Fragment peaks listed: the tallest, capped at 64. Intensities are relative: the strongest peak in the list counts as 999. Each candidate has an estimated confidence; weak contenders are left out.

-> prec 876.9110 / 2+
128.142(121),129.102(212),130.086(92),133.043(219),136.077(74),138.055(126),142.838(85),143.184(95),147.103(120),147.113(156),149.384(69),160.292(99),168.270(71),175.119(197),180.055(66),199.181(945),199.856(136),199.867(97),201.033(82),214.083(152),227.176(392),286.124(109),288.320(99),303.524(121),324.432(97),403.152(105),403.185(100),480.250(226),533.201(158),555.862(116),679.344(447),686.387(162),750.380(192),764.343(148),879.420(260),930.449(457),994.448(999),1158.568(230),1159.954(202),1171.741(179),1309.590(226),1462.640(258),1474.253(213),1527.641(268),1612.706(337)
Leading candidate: ILGC(+57.02)SDLDEAAQM(+15.99)SVK [very high]
PTMs: carbamidomethylation on C4 and oxidation on M13
Chemical formula: C71H121N19O28S2
Monoisotopic mass: 1751.8070 Da
Precursor mass error: +0.3 ppm
Matched intensity: 59%
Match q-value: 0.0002
From protein: Succinate--CoA ligase [ADP-forming] subunit beta, mitochondrial (A0A3Q0KS94)
Location: 409-424
Order taken from the database: G3-C4, S5-L7, A11-Q12, M13-V15
What each peak is:
- 147.11: y1 +K
- 480.25: y4 +M(+15.99)SV
- 679.34: y6 +AQ
- 750.38: y7 +A
- 879.42: y8 +E
- 994.45: y9 +D
- 1309.59: y12 +SDL
- 227.18: b2 +IL
- 129.10: y1-H2O
- 130.09: y1-NH3
- 686.39: y7-CH4SO
- 930.45: y9-CH4SO
- 1158.57: y11-CH4SO
- 1462.64: y14-CH4SO
- 199.18: a2
- 133.04: Imm-C(cam)

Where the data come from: The sample was taken from Schistosoma mansoni. Conditions of this sample: material: esophageal fragment; time: adult, 45 days after mouse infection. The proteins had been digested by trypsin.